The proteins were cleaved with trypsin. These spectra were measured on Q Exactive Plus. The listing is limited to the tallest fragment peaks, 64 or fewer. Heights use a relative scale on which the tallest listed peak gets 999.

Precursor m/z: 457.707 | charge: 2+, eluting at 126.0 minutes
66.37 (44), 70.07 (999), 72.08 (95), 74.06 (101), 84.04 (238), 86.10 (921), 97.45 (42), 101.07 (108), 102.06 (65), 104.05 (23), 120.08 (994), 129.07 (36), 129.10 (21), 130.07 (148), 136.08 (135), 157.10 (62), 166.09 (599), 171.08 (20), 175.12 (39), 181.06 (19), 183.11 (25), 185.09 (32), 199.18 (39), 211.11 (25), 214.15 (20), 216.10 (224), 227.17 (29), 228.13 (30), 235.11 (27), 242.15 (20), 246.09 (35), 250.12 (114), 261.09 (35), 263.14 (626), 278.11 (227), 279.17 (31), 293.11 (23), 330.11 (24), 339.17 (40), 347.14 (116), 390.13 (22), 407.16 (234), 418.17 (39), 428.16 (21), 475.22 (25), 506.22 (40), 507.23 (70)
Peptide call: TNMAFSPF (confidence 95%)
Modified residues: none; Calculated monoisotopic mass: 913.4004 Da; Intensity explained: 56%; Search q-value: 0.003; Order taken from the database: T1-N2, F5-S6
Peaks accounted for:
- Imm-P, 70.07
- a1+, 74.06
- Imm-M, 104.05
- Imm-F, 120.08
- SP-CO internal, 157.10
- y1+, 166.09
- SP internal, 185.09
- b2+, 216.10
- FS internal, 235.11
- NM internal, 246.09
- y2+, 263.14
- b3-NH3+, 330.11
- b3+, 347.14
- b4+, 418.17